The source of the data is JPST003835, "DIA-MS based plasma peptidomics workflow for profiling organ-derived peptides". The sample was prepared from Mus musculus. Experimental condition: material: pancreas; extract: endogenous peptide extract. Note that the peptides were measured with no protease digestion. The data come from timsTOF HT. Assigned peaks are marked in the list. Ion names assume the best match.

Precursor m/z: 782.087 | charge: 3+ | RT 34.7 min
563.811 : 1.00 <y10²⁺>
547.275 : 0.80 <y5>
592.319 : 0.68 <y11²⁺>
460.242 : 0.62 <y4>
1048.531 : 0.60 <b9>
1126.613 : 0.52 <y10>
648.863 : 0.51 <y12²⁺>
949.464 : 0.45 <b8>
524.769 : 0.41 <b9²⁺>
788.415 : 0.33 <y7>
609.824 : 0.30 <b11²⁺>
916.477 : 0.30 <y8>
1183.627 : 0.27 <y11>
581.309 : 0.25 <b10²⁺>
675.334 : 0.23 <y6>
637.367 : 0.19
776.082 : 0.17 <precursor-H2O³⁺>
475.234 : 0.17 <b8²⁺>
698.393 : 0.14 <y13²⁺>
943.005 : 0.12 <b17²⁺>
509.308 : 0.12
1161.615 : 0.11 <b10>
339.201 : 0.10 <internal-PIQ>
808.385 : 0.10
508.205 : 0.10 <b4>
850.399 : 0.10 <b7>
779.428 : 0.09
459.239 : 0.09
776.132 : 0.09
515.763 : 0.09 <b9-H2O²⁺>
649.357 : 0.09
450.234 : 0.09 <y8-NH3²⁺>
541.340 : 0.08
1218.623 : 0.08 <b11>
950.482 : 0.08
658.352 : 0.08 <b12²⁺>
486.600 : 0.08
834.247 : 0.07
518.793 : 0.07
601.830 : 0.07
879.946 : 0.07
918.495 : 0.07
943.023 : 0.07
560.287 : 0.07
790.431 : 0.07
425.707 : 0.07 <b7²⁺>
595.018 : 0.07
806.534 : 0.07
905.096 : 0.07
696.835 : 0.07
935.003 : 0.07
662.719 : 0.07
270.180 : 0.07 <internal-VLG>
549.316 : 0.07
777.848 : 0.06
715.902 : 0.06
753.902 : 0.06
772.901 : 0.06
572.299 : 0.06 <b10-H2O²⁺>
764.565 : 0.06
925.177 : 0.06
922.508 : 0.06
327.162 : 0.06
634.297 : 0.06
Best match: SYQEKVDVVLGPIQLQSPSKE [very high, 99%]
Mods: none | Elemental formula: C104H170N26O35 | Intensity explained: 77% | Cleavages seen: 12 of 20 | Protein match: Scavenger receptor cysteine-rich domain-containing protein DMBT1 (Dmbt1, Q60997) | Species: Mus musculus | Precursor neutral mass: 2343.239 Da